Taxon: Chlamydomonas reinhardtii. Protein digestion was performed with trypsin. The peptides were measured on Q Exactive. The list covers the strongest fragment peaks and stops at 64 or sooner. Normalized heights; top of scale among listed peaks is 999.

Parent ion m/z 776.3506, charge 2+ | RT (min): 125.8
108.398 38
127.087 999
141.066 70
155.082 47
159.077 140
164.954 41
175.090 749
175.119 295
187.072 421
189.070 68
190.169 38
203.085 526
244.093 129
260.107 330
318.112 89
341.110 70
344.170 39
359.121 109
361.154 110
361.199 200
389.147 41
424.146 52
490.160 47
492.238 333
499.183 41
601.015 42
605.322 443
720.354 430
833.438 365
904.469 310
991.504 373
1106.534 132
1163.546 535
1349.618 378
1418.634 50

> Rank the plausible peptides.
- AMGEGDSALDIMWR (high, 99%)

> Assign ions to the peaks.
* 141.066 = int SA-H2O
* 159.077 = int SA
* 175.090 = a2
* 175.119 = y1
* 187.072 = int GE
* 189.070 = int MG
* 203.085 = b2
* 244.093 = int GEG
* 260.107 = b3
* 318.112 = int MGE
* 344.170 = y2-NH3
* 359.121 = int GEGD
* 361.154 = a4
* 361.199 = y2
* 389.147 = b4
* 492.238 = y3
* 605.322 = y4
* 720.354 = y5
* 833.438 = y6
* 904.469 = y7
* 991.504 = y8
* 1106.534 = y9
* 1163.546 = y10
* 1349.618 = y12

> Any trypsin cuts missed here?
Missed cleavages: none.

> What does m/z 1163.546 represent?
At m/z 1163.546: y10, corresponding to the last 10 residues (GDSALDIMWR), charge 1+.